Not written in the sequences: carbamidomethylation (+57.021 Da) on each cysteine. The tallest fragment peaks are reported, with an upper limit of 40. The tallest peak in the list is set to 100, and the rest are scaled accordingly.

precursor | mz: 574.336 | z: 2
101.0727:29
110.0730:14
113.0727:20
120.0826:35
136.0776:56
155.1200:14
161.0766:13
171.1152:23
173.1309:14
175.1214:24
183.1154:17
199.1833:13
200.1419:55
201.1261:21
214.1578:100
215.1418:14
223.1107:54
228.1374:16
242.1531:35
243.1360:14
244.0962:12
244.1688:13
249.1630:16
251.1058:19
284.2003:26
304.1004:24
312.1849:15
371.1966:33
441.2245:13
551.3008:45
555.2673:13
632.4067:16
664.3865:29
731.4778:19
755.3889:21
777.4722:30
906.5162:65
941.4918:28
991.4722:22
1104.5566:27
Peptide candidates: {"GMDIVIVTTAK": 0.90}
Modifications: none | Chemical formula: C50H90N12O16S | Calculated mass: 1146.6318 Da | Share of listed intensity explained: 9% | Backbone bonds with an ion: 3 of 10 | Source protein: Large ribosomal subunit protein uL5 (rplE, A0AAW9KBD3) | Species: Carnobacterium maltaromaticum | Precursor neutral mass: 1146.657 Da
Explained peaks: 304.1004 = b3, 201.1261 = y2-NH3, 731.4778 = y7, 632.4067 = y6, 161.0766 = a2

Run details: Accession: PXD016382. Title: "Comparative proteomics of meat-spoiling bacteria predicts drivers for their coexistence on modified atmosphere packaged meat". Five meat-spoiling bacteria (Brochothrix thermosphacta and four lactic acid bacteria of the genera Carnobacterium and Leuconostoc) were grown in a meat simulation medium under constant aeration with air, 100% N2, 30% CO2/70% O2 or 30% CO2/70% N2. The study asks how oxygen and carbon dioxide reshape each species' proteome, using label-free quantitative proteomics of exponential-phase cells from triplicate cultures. The sample: material: bacterial cells; medium: meat simulation medium; time: exponential growth phase. Cleaved with trypsin. The spectra come from Q Exactive HF-X, and fragmentation was by HCD.